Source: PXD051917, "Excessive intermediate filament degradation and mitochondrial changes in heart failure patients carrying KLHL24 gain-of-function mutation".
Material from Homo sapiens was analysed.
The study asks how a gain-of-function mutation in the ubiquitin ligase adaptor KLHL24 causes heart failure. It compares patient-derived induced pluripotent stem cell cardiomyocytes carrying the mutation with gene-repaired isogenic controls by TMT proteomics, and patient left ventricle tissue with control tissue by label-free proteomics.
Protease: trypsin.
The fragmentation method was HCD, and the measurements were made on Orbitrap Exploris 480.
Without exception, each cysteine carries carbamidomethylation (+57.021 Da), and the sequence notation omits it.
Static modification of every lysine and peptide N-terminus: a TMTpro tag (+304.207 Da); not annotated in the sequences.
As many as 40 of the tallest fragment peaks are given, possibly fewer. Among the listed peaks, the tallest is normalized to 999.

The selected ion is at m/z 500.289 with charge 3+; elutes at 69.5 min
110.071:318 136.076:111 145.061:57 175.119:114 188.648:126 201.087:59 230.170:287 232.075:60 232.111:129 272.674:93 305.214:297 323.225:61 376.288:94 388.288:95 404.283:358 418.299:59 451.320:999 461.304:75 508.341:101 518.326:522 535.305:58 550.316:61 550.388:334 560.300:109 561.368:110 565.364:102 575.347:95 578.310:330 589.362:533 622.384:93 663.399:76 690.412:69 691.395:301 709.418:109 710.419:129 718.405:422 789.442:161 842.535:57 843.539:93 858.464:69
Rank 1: VNAEACVK 99%
PTMs: only the fixed ones; Monoisotopic mass: 1497.8470 Da; Explained intensity: 57%; Observed mass: 1497.845 Da
Fragment assignments: 451.32 y1 | 550.39 y2 | 710.42 y3 | 404.28 b1 | 518.33 b2 | 589.36 b3 | 718.41 b4 | 789.44 b5 | 376.29 a1 | 561.37 a3 | 690.41 a4 | 201.09 AE internal | 232.08 AC internal | 305.21 intact tag